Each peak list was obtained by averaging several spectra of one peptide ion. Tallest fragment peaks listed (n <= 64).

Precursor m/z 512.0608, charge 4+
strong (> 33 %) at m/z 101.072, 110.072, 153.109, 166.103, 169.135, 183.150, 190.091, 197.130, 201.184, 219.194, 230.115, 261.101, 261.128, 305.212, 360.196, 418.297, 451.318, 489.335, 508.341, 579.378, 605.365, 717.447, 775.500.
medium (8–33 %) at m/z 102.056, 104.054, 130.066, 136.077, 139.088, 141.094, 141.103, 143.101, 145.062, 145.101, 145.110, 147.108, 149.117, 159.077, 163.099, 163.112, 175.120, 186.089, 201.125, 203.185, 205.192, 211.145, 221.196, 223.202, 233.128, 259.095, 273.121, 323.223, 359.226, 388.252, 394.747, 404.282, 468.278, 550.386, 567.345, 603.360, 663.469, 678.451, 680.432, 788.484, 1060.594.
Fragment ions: 451.32 y1 +K[iTRAQ8plex], 508.34 y2 +G, 579.38 y3 +A, 678.45 y4 +V, 775.50 y5 +P, 388.25 y5++, 418.30 b1 +[iTRAQ8plex]-L, 489.34 b2 +A, 717.45 b4 +DI, 788.48 b5 +A, 1060.59 b8 +SGQ, 273.12 int(SGQ), 101.07 imm(Q), 305.21 intact tag
Possible sequences:
* [iTRAQ8plex]-LADIASGQPLPVAGK[iTRAQ8plex], probability 99%
Modifications: an iTRAQ 8-plex tag on the N-terminus and an iTRAQ 8-plex tag on K15
Elemental formula: C78[13C]14H157N23[15N]2O26
Calculated mass: 2044.2142 Da
Matched intensity: 32%
Cleavages seen: 10 of 14
Protein: Molybdopterin molybdenumtransferase (moeA, P12281)
Protein's organism: Escherichia coli

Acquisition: The sample is from Escherichia coli. The spectra were recorded with HCD fragmentation.